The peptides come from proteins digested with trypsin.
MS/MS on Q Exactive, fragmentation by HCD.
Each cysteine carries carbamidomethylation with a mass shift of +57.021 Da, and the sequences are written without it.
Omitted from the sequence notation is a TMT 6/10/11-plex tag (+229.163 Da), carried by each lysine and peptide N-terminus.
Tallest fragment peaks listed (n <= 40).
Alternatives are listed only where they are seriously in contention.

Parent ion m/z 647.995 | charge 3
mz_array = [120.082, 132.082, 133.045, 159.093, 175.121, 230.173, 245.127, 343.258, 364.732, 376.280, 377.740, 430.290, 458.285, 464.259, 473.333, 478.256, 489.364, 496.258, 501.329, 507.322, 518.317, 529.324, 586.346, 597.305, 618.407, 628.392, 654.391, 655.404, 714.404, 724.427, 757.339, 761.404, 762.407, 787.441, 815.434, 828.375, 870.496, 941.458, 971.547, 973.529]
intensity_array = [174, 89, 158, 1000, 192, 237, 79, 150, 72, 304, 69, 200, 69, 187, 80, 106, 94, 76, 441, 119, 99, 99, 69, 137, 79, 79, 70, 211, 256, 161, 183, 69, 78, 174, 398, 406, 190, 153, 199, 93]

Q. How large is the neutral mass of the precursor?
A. 1940.963 Da [(m/z − 1.00728) × 3].

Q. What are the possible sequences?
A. LSAPGCWLACTSFSR
Assignment confidence: near certain, 99%

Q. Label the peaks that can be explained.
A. immonium F = 120.082; immonium C(cam) = 133.045; immonium W = 159.093; y1 = 175.121; cleaved tag = 230.173; y2-NH3 = 245.127; b1 = 343.258; b2 = 430.290; a3 = 473.333; y4 = 496.258; b3 = 501.329; y5 = 597.305; b5 = 655.404; y6 = 757.339; a6 = 787.441; b6 = 815.434; y7 = 828.375; y8 = 941.458